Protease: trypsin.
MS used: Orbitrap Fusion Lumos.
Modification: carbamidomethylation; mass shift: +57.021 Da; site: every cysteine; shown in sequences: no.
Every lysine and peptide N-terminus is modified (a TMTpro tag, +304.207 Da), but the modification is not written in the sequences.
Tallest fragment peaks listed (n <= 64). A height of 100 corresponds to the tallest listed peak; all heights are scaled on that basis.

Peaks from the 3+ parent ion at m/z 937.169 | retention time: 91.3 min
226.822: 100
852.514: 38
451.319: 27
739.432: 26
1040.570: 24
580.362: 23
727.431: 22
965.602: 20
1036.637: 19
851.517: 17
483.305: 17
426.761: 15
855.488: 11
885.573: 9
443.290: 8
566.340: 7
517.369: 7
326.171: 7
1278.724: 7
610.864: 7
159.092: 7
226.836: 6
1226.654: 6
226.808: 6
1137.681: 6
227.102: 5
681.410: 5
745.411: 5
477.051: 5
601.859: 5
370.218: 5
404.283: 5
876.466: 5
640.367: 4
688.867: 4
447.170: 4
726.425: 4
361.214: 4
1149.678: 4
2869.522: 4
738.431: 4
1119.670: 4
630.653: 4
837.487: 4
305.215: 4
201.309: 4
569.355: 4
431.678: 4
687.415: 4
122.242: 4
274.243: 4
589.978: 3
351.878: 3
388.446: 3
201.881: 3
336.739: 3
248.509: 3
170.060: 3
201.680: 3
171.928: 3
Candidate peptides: {"FTSVILATTEDTWGQQFEK": "firm"}
Modifications: only the fixed ones | Elemental formula: C116[13C]14H199N25[15N]4O39 | Explained intensity: 43% | Cleavages seen: 12 of 18 | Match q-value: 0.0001 | Stretches of unproven order: F1-S3, T9-T12, G14-Q15
Explained peaks:
226.822: 100 <unknown>
852.514: 38 <b5>
451.319: 27 <y1>
739.432: 26 <b4>
1040.570: 24 <y6>
580.362: 23 <y2>
727.431: 22 <y3>
965.602: 20 <b6>
1036.637: 19 <b7>
851.517: 17 <unknown>
483.305: 17 <unknown>
426.761: 15 <unknown>
855.488: 11 <y4>
885.573: 9 <unknown>
443.290: 8 <unknown>
566.340: 7 <unknown>
517.369: 7 <unknown>
326.171: 7 <unknown>
1278.724: 7 <unknown>
610.864: 7 <unknown>
159.092: 7 <imm(W)>
226.836: 6 <unknown>
1226.654: 6 <y7>
226.808: 6 <unknown>
1137.681: 6 <b8>
227.102: 5 <unknown>
681.410: 5 <unknown>
745.411: 5 <unknown>
477.051: 5 <unknown>
601.859: 5 <unknown>
370.218: 5 <unknown>
404.283: 5 <unknown>
876.466: 5 <unknown>
640.367: 4 <b3>
688.867: 4 <unknown>
447.170: 4 <internal TTED>
726.425: 4 <unknown>
361.214: 4 <unknown>
1149.678: 4 <unknown>
2869.522: 4 <unknown>
738.431: 4 <unknown>
1119.670: 4 <b8-18>
630.653: 4 <unknown>
837.487: 4 <y4-18>
305.215: 4 <tag ion>
201.309: 4 <unknown>
569.355: 4 <unknown>
431.678: 4 <unknown>
687.415: 4 <unknown>
122.242: 4 <unknown>
274.243: 4 <unknown>
589.978: 3 <unknown>
351.878: 3 <unknown>
388.446: 3 <unknown>
201.881: 3 <unknown>
336.739: 3 <unknown>
248.509: 3 <unknown>
170.060: 3 <unknown>
201.680: 3 <unknown>
171.928: 3 <unknown>
Probable co-eluting peptide: VIPSIAYTEPEVAWVGLTEK (3+), giving 517.369: b2 | 681.410: y3 | 851.517: y5 | 885.573: b6 | 1149.678: b8 | 1278.724: b9